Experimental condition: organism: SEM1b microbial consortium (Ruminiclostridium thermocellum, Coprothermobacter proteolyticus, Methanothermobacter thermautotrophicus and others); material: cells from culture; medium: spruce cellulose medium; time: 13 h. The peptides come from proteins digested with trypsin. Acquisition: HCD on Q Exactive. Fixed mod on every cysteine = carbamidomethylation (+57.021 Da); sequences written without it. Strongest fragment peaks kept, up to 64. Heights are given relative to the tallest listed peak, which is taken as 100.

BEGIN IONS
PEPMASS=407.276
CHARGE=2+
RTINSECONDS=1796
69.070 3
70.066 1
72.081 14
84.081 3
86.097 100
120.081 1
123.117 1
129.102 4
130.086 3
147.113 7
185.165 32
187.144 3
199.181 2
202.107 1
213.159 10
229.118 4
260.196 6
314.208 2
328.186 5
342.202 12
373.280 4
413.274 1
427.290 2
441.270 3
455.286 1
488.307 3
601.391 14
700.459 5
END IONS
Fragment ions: 86.097: imm L/I, 185.165: a2, 72.081: imm V, 601.391: y5, 342.202: int(LDL), 213.159: b2, 147.113: y1, 260.196: y2, 700.459: y6, 328.186: int(VLD), 229.118: int(LD), 373.280: y3, 129.102: y1-H2O, 441.270: b4, 488.307: y4, 84.081: imm K-NH3, 130.086: y1-NH3, 455.286: int(LDLI), 413.274: a4
Possible sequences: {"IVLDLIK": 0.98}
PTMs: none
Molecular formula: C39H72N8O10
Explained intensity: 94%
Bond coverage: 6 of 6
Measured neutral mass: 812.537 Da
Order taken from the database: none